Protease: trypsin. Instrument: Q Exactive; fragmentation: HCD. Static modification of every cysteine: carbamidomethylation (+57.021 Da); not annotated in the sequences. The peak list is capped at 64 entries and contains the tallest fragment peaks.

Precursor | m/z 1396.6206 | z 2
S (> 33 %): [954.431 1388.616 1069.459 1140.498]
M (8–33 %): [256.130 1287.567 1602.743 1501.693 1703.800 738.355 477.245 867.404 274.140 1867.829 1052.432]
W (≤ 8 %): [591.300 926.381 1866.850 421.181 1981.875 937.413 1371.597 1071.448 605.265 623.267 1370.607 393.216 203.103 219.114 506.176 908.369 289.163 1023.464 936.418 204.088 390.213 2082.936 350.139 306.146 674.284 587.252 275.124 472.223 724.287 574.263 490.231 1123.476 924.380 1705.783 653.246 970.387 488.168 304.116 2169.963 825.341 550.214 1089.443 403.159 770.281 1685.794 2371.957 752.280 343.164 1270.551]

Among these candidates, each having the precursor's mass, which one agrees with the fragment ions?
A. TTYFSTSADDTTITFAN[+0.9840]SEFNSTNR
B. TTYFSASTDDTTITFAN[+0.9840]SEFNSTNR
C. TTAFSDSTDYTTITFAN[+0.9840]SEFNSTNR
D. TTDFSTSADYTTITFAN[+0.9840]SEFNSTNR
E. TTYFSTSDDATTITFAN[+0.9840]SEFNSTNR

Selected: C, TTAFSDSTDYTTITFAN[+0.9840]SEFNSTNR.

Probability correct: 99%
Fragment ions: 954.431 (y8), 1388.616 (y12), 1069.459 (y9), 1140.498 (y10), 256.130 (b3-H2O), 1287.567 (y11), 1602.743 (y14), 1501.693 (y13), 1703.800 (y15), 738.355 (y6), 477.245 (y4), 867.404 (y7), 274.140 (b3), 1052.432 (y9-NH3), 926.381 (b9), 1866.850 (y16), 1981.875 (y17), 937.413 (y8-NH3), 1371.597 (y12-NH3), 605.265 (b6-H2O), 623.267 (b6), 1370.607 (y12-H2O), 203.103 (b2), 219.114 (internal AF), 908.369 (b9-H2O), 289.163 (y2), 936.418 (y8-H2O), 390.213 (y3), 2082.936 (y18), 350.139 (internal FSD), 306.146 (internal AFS), 574.263 (y5-NH3), 490.231 (b5-H2O), 1123.476 (y10-NH3), 1705.783 (b16-H2O), 304.116 (internal DST), 2169.963 (y19), 1089.443 (b10), 1685.794 (y15-H2O), 1270.551 (y11-NH3)